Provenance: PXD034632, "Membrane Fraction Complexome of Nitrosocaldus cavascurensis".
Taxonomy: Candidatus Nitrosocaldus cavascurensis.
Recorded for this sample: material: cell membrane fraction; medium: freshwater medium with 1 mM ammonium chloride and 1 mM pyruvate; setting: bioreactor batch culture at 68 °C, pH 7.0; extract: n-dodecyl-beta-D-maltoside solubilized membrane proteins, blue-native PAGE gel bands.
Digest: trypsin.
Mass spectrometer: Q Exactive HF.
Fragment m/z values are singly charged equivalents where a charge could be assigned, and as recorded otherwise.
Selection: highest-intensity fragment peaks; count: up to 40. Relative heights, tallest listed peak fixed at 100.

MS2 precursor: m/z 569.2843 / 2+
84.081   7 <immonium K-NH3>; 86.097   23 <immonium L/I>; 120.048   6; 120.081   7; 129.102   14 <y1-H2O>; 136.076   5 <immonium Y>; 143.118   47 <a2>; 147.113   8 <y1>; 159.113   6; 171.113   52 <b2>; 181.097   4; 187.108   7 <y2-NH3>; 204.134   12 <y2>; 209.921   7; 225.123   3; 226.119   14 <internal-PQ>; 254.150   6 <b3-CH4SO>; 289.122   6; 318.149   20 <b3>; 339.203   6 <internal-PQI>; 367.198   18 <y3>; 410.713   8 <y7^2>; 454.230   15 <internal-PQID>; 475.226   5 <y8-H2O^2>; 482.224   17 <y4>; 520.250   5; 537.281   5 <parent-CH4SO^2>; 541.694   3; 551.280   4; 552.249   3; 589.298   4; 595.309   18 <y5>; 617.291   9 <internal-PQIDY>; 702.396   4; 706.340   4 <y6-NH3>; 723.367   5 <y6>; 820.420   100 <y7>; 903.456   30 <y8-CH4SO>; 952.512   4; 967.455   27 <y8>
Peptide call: GIM(+15.99)PQIDYGK 0.99
Modifications: oxidation on M3 | Intensity explained: 88% | Backbone bonds with an ion: 8 of 9 | Source protein: NADH-quinone oxidoreductase subunit I (nuoI, A0A2K5AP95) | Order not fixed by the main ion series: G1-I2